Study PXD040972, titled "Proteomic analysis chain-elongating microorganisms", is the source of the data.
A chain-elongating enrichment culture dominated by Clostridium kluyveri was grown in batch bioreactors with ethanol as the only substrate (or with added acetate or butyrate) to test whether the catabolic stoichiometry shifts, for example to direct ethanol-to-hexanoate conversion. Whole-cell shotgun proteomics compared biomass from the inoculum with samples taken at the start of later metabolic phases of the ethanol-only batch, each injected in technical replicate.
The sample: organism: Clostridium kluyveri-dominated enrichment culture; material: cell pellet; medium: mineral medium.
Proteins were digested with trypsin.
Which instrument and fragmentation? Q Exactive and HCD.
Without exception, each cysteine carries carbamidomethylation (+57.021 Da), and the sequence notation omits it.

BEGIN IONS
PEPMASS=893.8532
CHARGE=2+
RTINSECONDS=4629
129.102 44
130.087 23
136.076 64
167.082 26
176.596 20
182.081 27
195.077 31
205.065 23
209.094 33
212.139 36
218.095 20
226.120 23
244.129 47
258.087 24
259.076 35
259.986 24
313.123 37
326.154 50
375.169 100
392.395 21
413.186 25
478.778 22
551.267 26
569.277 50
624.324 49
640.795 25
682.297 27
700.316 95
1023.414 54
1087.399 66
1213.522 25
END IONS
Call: KDMPPMPGGGMGGM[+15.9949]GGMY
P(correct): 75%
Runners-up: KDMPPMPGGGM[+15.9949]GGMGGMY (10%); KDMPPMPGGGMGGMGGM[+15.9949]Y (5%)
Observed mass: 1785.692 Da
Assigned peaks under the best match:
375.169	b(3)
700.316	b(6)
1087.399	y(12)
136.076	Y immonium
326.154	int MPP
569.277	b(5)
244.129	b(2)
313.123	y(2)
182.081	y(1)
682.297	b(6)-H2O
551.267	b(5)-H2O
1213.522	b(13)
205.065	int GM[+15.9949]
226.120	b(2)-H2O